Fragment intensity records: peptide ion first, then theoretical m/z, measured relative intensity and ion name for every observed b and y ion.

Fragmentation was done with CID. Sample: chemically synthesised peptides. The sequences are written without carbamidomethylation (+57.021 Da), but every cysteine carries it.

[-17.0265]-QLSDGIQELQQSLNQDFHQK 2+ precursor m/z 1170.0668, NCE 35
{412.230, 10} "y3+"
{427.182, 3} "b4+"
{484.204, 32} "b5+"
{559.299, 25} "y4+"
{597.288, 28} "b6+"
{674.326, 19} "y5+"
{686.834, 1} "y11++"
{725.346, 12} "b7+"
{743.376, 10} "y12++"
{802.384, 13} "y6+"
{807.897, 5} "y13++"
{854.389, 79} "b8+"
{871.926, 8} "y14++"
{916.427, 56} "y7+"
{928.469, 5} "y15++"
{956.979, 100} "y16++"
{967.473, 18} "b9+"
{1014.493, 9} "y17++"
{1029.511, 31} "y8+"
{1032.985, 1} "b18++"
{1058.009, 16} "y18++"
{1095.532, 5} "b10+"
{1097.014, 3} "b19++"
{1114.551, 2} "y19++"
{1116.543, 84} "y9+"
{1223.590, 14} "b11+"
{1244.602, 33} "y10+"
{1310.622, 7} "b12+"
{1372.660, 35} "y11+"
{1423.706, 1} "b13+"
{1485.745, 39} "y12+"
{1614.787, 24} "y13+"
{1665.808, 4} "b15+"
{1742.846, 8} "y14+"

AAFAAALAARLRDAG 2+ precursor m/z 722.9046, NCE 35
{290.150, 2} "b3+"
{361.187, 2} "b4+"
{432.224, 3} "b5+"
{457.764, 2} "b10++"
{503.261, 3} "b6+"
{531.289, 3} "y5+"
{578.333, 1} "y12++"
{592.357, 9} "b12++"
{616.345, 2} "b7+"
{649.870, 100} "b13++"
{651.867, 3} "y13++"
{685.389, 4} "b14++"
{687.390, 3} "y6+"
{758.427, 1} "y7+"
{914.521, 3} "b10+"
{942.548, 1} "y9+"
{1027.605, 1} "b11+"

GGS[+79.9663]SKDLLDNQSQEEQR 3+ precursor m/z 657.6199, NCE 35
{216.614, 2} "y3++"
{282.049, 2} "b3+"
{303.178, 18} "y2+"
{345.164, 5} "y5++"
{369.081, 1} "b4+"
{388.680, 10} "y6++"
{419.689, 3} "b8++"
{432.220, 33} "y3+"
{452.710, 8} "y7++"
{477.202, 7} "b9++"
{497.176, 4} "b5+"
{509.731, 30} "y8++"
{534.224, 14} "b10++"
{561.263, 55} "y4+"
{567.245, 36} "y9++"
{598.253, 48} "b11++"
{612.203, 7} "b6+"
{623.787, 29} "y10++"
{641.769, 27} "b12++"
{680.329, 5} "y11++"
{689.321, 51} "y5+"
{705.798, 13} "b13++"
{725.287, 11} "b7+"
{737.842, 5} "y12++"
{770.320, 9} "b14++"
{776.353, 100} "y6+"
{801.890, 7} "y13++"
{834.841, 11} "b15++"
{838.371, 33} "b8+"
{845.406, 4} "y14++"
{898.870, 8} "b16++"
{904.412, 9} "y7+"
{928.905, 1} "y15++"
{953.398, 24} "b9+"
{957.415, 1} "y16++"
{1018.455, 2} "y8+"
{1067.441, 8} "b10+"
{1133.482, 2} "y9+"
{1195.499, 5} "b11+"
{1282.531, 1} "b12+"

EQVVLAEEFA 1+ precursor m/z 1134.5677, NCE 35
{569.329, 4} "b5+"
{640.366, 8} "b6+"
{679.330, 6} "y6+"
{769.409, 17} "b7+"
{778.398, 4} "y7+"
{877.467, 1} "y8+"
{898.452, 49} "b8+"
{1045.520, 100} "b9+"

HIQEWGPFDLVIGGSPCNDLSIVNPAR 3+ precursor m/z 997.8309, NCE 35
{343.209, 24} "y3+"
{379.209, 2} "b3+"
{457.252, 64} "y4+"
{498.240, 1} "b8++"
{508.251, 4} "b4+"
{555.754, 2} "b9++"
{556.320, 40} "y5+"
{612.296, 22} "b10++"
{629.814, 2} "y11++"
{661.830, 35} "b11++"
{669.404, 29} "y6+"
{678.340, 47} "y12++"
{694.331, 11} "b5+"
{718.372, 12} "b12++"
{721.856, 14} "y13++"
{746.883, 12} "b13++"
{750.367, 8} "y14++"
{751.352, 10} "b6+"
{756.436, 36} "y7+"
{775.394, 12} "b14++"
{778.878, 23} "y15++"
{818.910, 37} "b15++"
{835.420, 26} "y16++"
{848.405, 2} "b7+"
{867.436, 2} "b16++"
{869.520, 10} "y8+"
{884.954, 3} "y17++"
{941.496, 5} "y18++"
{947.451, 4} "b17++"
{984.547, 8} "y9+"
{1061.986, 3} "b19++"
{1072.544, 3} "y20++"
{1098.590, 6} "y10+"
{1110.500, 18} "b9+"
{1118.528, 28} "b20++"
{1121.070, 3} "y21++"
{1149.581, 9} "y22++"
{1162.044, 18} "b21++"
{1218.586, 32} "b22++"
{1223.584, 13} "b10+"
{1242.621, 4} "y23++"
{1268.120, 100} "b23++"
{1307.142, 3} "y24++"
{1322.653, 32} "b11+"
{1325.142, 24} "b24++"
{1355.674, 63} "y12+"
{1371.171, 2} "y25++"
{1373.668, 2} "b25++"
{1409.187, 7} "b26++"
{1435.737, 33} "b12+"
{1442.706, 6} "y13+"
{1492.758, 8} "b13+"
{1499.727, 8} "y14+"
{1549.780, 6} "b14+"
{1556.749, 20} "y15+"
{1636.812, 17} "b15+"
{1669.833, 6} "y16+"

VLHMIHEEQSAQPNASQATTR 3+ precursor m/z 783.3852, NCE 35
{377.214, 2} "y3+"
{448.251, 3} "y4+"
{473.241, 27} "y9++"
{537.270, 5} "y10++"
{559.277, 8} "b9++"
{576.310, 2} "y5+"
{594.343, 4} "b5+"
{602.793, 6} "b10++"
{638.311, 8} "b11++"
{663.342, 6} "y6+"
{680.334, 1} "y13++"
{702.340, 100} "b12++"
{734.379, 4} "y7+"
{750.867, 4} "b13++"
{807.888, 1} "b14++"
{843.407, 6} "b15++"
{848.422, 4} "y8+"
{860.445, 1} "b7+"
{877.906, 1} "y16++"
{886.923, 1} "b16++"
{945.475, 68} "y9+"
{950.952, 3} "b17++"
{986.471, 2} "b18++"
{989.487, 2} "b8+"
{999.969, 2} "y18++"
{1036.995, 1} "b19++"
{1073.533, 7} "y10+"
{1087.518, 1} "b20++"
{1117.546, 3} "b9+"
{1144.571, 1} "y11+"
{1204.578, 2} "b10+"
{1231.603, 1} "y12+"
{1275.615, 5} "b11+"
{1403.674, 11} "b12+"

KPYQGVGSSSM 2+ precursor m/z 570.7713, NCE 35
{226.155, 22} "b2+"
{237.090, 35} "y2+"
{287.653, 11} "b5++"
{324.122, 12} "y3+"
{389.218, 19} "b3+"
{409.214, 1} "b8++"
{411.154, 5} "y4+"
{452.730, 2} "b9++"
{468.176, 38} "y5+"
{496.246, 17} "b10++"
{517.277, 21} "b4+"
{624.266, 25} "y7+"
{673.367, 100} "b6+"
{730.388, 21} "b7+"
{752.324, 14} "y8+"
{817.420, 48} "b8+"
{904.452, 55} "b9+"
{915.388, 26} "y9+"
{991.484, 49} "b10+"
{1012.440, 2} "y10+"

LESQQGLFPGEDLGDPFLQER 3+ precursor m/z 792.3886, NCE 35
{243.134, 2} "b2+"
{304.162, 3} "y2+"
{346.690, 1} "y5++"
{395.216, 11} "y6++"
{432.220, 4} "y3+"
{452.730, 1} "y7++"
{458.225, 2} "b4+"
{481.241, 2} "y8++"
{537.783, 5} "y9++"
{545.304, 5} "y4+"
{586.283, 6} "b5+"
{595.296, 5} "y10++"
{643.305, 6} "b6+"
{659.817, 9} "y11++"
{688.328, 5} "y12++"
{692.373, 7} "y5+"
{736.854, 99} "y13++"
{756.389, 47} "b7+"
{810.389, 100} "y14++"
{895.441, 18} "y16++"
{903.457, 46} "b8+"
{904.452, 30} "y7+"
{959.471, 9} "y17++"
{961.474, 20} "y8+"
{1000.510, 6} "b9+"
{1023.500, 4} "y18++"
{1057.531, 10} "b10+"
{1067.016, 9} "y19++"
{1074.558, 73} "y9+"
{1131.537, 1} "y20++"
{1186.574, 3} "b11+"
{1189.585, 2} "y10+"
{1301.601, 8} "b12+"
{1586.733, 4} "b15+"

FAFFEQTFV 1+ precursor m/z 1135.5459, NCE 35
{366.202, 2} "y3+"
{494.261, 3} "y4+"
{513.250, 2} "b4+"
{623.304, 5} "y5+"
{642.292, 6} "b5+"
{770.372, 21} "y6+"
{871.398, 41} "b7+"
{917.440, 6} "y7+"
{1018.467, 100} "b8+"

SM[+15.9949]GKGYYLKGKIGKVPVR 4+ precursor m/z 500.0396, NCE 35
{175.119, 4} "y1+"
{186.124, 5} "y3++"
{235.075, 2} "b2+"
{235.658, 2} "y4++"
{361.245, 4} "y10+++"
{371.240, 49} "y3+"
{384.758, 4} "y7++"
{398.940, 5} "y11+++"
{448.244, 4} "b12+++"
{453.294, 5} "y12+++"
{467.252, 2} "b13+++"
{470.309, 20} "y4+"
{477.213, 27} "b5+"
{509.950, 24} "b14+++"
{526.656, 16} "y14+++"
{541.364, 24} "y10++"
{542.973, 51} "b15+++"
{569.354, 7} "y15+++"
{588.361, 100} "y16+++"
{597.906, 9} "y11++"
{598.404, 9} "y5+"
{608.346, 4} "b17+++"
{640.276, 4} "b6+"
{655.425, 5} "y6+"
{671.863, 2} "b12++"
{679.438, 5} "y12++"
{700.374, 2} "b13++"
{764.421, 5} "b14++"
{768.509, 4} "y7+"
{789.480, 11} "y14++"
{803.339, 5} "b7+"
{813.955, 2} "b15++"
{916.423, 5} "b8+"